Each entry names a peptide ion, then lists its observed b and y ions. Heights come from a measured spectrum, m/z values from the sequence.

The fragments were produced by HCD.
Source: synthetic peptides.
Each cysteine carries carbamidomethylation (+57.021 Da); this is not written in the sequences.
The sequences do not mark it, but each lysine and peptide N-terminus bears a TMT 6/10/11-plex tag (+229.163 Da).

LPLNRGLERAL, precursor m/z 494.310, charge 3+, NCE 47
132.102 (0.100)[y_1] 203.139 (0.040)[y_2]
343.254 (1.000)[b_1] 359.240 (0.080)[y_3]
412.271 (0.030)[b_5++] 440.307 (0.050)[b_2]
440.782 (0.040)[b_6++] 464.770 (0.010)[y_8++]
488.283 (0.060)[y_4] 497.324 (0.020)[b_7++]
553.391 (0.060)[b_3] 561.845 (0.050)[b_8++]
569.838 (0.040)[y_10++] 601.367 (0.020)[y_5]
658.388 (0.080)[y_6] 667.434 (0.020)[b_4]

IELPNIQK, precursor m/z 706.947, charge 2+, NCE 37
343.254 (0.390)[b_1] 376.276 (0.400)[y_1]
472.297 (1.000)[b_2] 504.334 (0.260)[y_2]
585.381 (0.500)[b_3] 731.461 (0.090)[y_4]
796.477 (0.190)[b_5] 828.514 (0.940)[y_5]
909.561 (0.090)[b_6] 941.598 (0.140)[y_6]
1037.619 (0.090)[b_7] 1070.641 (0.140)[y_7]

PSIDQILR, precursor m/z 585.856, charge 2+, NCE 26
175.119 (0.460)[y_1] 288.203 (0.030)[y_2]
401.287 (0.020)[y_3] 414.255 (0.040)[b_2]
527.339 (0.050)[b_3] 529.346 (1.000)[y_4]
642.366 (0.860)[b_4] 644.373 (0.080)[y_5]
757.457 (0.020)[y_6] 770.425 (0.170)[b_5]
844.489 (0.040)[y_7] 883.509 (0.160)[b_6]
996.593 (0.160)[b_7]

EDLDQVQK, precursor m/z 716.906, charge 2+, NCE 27
359.213 (0.380)[b_1] 376.276 (0.550)[y_1]
474.240 (1.000)[b_2] 504.334 (0.480)[y_2]
587.324 (0.190)[b_3] 603.403 (0.180)[y_3]
702.351 (0.900)[b_4] 731.461 (0.720)[y_4]
830.409 (0.140)[b_5] 846.488 (0.100)[y_5]
929.478 (0.140)[b_6] 959.572 (0.210)[y_6]
1074.599 (0.080)[y_7]

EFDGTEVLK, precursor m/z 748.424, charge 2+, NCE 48
359.213 (1.000)[b_1] 376.276 (0.820)[y_1]
489.360 (0.310)[y_2] 506.281 (0.440)[b_2]
588.428 (0.140)[y_3] 621.308 (0.810)[b_3]
678.330 (0.180)[b_4] 717.471 (0.070)[y_4]
779.377 (0.190)[b_5] 875.540 (0.100)[y_6]
908.420 (0.330)[b_6] 1007.488 (0.080)[b_7]

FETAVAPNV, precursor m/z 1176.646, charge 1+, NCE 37
232.129 (0.030)[y_2] 329.182 (0.070)[y_3]
377.239 (0.170)[b_1] 400.219 (0.020)[y_4]
506.281 (0.370)[b_2] 607.329 (0.590)[b_3]
678.366 (1.000)[b_4] 777.434 (0.450)[b_5]
848.472 (0.140)[b_6]

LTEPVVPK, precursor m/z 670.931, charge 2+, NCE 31
343.254 (0.260)[b_1] 376.276 (0.050)[y_1]
444.302 (0.150)[b_2] 473.328 (1.000)[y_2]
572.397 (0.130)[y_3] 573.345 (0.520)[b_3]
768.518 (0.480)[y_5] 769.466 (0.230)[b_5]
868.534 (0.430)[b_6] 897.561 (0.070)[y_6]
998.608 (0.170)[y_7]

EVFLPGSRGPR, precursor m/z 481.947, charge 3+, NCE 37
175.119 (0.160)[y_1] 243.151 (0.010)[y_4++]
272.172 (0.030)[y_2] 286.667 (0.020)[y_5++]
315.178 (0.020)[y_6++] 329.193 (0.130)[y_3]
359.213 (0.290)[b_1] 363.704 (0.270)[y_7++]
420.246 (0.070)[y_8++] 458.281 (0.880)[b_2]
485.294 (0.010)[y_4] 493.780 (0.090)[y_9++]
543.314 (0.240)[y_10++] 558.324 (0.050)[b_8++]
572.326 (0.010)[y_5] 586.835 (0.010)[b_9++]
605.350 (1.000)[b_3] 629.348 (0.050)[y_6]
635.361 (0.060)[b_10++] 718.434 (0.200)[b_4]
726.401 (0.300)[y_7] 839.485 (0.040)[y_8]
986.553 (0.040)[y_9] 1085.621 (0.010)[y_10]